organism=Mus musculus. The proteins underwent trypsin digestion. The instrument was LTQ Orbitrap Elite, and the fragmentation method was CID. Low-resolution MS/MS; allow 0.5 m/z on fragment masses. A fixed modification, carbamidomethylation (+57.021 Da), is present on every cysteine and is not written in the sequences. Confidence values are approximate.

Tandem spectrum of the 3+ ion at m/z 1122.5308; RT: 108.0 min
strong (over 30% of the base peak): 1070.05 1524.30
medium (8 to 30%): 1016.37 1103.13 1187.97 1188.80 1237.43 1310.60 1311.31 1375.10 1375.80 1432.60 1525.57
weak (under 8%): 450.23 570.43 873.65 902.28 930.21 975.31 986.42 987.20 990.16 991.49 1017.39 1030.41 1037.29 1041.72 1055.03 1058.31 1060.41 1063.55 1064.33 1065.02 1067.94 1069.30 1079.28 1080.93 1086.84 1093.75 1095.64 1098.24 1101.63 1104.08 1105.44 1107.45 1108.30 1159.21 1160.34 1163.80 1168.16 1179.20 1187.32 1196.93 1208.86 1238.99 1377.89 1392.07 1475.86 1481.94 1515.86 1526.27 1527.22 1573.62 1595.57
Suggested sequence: ASCPSLEFVGLMTIGSFGHDLSQ[Deamidated]GPNPDFQR
Conf.: 0.40
Other contenders: ASCPSLEFVGLMTIGSFGHDLSQGPNPDFQR via the M+1 peak - 0.25; ASCPSLEFVGLMTIGSFGHDLSQGPN[Deamidated]PDFQR - 0.10
Precursor neutral mass: 3364.571 Da
Matched peaks for the first candidate: 450.23 is y3, 987.20 is y18^2+, 991.49 is b9, 1030.41 is b10-H2O, 1070.05 is y29^3+, 1103.13 is y20^2+, 1187.97 is y22^2+, 1237.43 is y23^2+, 1311.31 is y24^2+, 1375.80 is y25^2+, 1432.60 is y26^2+, 1475.86 is y27^2+, 1524.30 is y28^2+